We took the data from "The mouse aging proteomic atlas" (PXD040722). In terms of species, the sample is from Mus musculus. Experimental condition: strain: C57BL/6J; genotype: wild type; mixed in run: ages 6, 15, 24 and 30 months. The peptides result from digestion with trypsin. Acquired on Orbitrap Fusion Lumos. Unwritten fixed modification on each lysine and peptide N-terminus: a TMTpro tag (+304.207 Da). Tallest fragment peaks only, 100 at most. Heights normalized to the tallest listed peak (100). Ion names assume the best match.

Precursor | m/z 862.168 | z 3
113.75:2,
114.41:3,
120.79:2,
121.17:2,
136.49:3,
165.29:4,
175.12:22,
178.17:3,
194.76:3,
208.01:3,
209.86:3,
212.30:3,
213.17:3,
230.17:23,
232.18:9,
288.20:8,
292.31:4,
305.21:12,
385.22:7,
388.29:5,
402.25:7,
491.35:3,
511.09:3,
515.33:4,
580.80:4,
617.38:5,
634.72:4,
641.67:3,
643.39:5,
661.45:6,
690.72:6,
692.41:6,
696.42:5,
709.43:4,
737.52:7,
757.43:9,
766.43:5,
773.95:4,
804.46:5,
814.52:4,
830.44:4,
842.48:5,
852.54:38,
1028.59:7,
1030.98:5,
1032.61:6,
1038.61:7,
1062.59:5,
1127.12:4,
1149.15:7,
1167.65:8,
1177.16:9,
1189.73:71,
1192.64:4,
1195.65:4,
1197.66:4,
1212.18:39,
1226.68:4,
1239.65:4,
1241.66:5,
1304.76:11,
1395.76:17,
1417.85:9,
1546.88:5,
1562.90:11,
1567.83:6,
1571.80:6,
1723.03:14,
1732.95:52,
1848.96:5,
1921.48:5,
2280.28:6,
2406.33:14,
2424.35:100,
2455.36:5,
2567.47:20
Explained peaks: {"y1 +R": 175.12, "y2 +I": 288.20, "y3 +N": 402.25, "y4 +I": 515.33, "y5 +Q": 643.39, "y6 +N": 757.43, "y7 +K": 1189.73, "y8 +D": 1304.76, "y9 +I": 1417.85, "y9^2": 709.43, "y10 +E": 1546.88, "y10^2": 773.95, "y12 +GE": 1732.95, "b1 +K": 737.52, "b2 +D": 852.54, "b4 +GE": 1038.61, "b5 +E": 1167.65, "b7 +ID": 1395.76, "b12^2": 1149.15, "y3-NH3": 385.22, "b12-NH3": 2280.28, "intact tag": 305.21}
Ranking:
- KDGEEIDKNQINIR, probability 0.99
Modifications: only the fixed ones; Molecular formula: C93[13C]21H193N25[15N]6O35; Calculated monoisotopic mass: 2583.4802 Da; Intensity explained: 43%; Bonds covered: 12 of 13